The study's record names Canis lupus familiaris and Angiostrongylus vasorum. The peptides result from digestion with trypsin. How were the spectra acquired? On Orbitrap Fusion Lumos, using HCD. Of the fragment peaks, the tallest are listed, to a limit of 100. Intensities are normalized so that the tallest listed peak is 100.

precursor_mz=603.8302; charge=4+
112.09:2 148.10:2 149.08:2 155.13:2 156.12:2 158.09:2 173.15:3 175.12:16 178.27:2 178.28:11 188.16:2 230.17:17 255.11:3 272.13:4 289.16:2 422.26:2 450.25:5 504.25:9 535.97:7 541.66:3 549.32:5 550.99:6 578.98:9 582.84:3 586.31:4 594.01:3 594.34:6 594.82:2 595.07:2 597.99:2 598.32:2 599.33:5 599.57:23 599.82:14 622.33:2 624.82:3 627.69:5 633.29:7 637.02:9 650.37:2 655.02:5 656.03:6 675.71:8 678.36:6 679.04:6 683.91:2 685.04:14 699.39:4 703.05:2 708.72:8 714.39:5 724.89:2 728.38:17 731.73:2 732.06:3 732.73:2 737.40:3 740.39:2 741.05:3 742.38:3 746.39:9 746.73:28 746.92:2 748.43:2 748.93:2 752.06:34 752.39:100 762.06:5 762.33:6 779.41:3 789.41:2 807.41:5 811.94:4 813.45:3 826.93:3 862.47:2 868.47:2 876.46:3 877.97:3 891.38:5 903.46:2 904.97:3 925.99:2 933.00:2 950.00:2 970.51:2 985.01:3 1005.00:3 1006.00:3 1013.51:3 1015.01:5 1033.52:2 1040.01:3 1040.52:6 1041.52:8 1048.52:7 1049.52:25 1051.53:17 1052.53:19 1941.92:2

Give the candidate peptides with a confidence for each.
(tmt)-GYVEEK(tmt)K(tmt)EEEGSANR
Confidence: 99%

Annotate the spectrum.
b14³⁺ 746.73, precursor-NH3⁴⁺ 599.57, tag ion 230.17, y1 175.12, b12³⁺ 685.04, precursor-NH3⁴⁺ isotope 599.82, b10³⁺ 637.02, y11³⁺ 578.98, y5 504.25, b13³⁺ 708.72, y10³⁺ 535.97, y6 633.29, b8³⁺ 550.99, b4 678.36, y7 762.33, b11³⁺ 656.03, b9³⁺ isotope 594.34, precursor-H2O⁴⁺ 599.33, b2 450.25, b5 807.41, y8 891.38, y13³⁺ 655.02, b3 549.32, y2-NH3 272.13, y9²⁺ 624.82, b9³⁺ 594.01, b6²⁺ 582.84, a5 779.41, a4 650.37, y1-NH3 158.09, immonium R-NH3 112.09, a2 422.26, y2 289.16

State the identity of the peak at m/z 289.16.
m/z 289.16: y2, the last 2 residues (NR), charge 1+.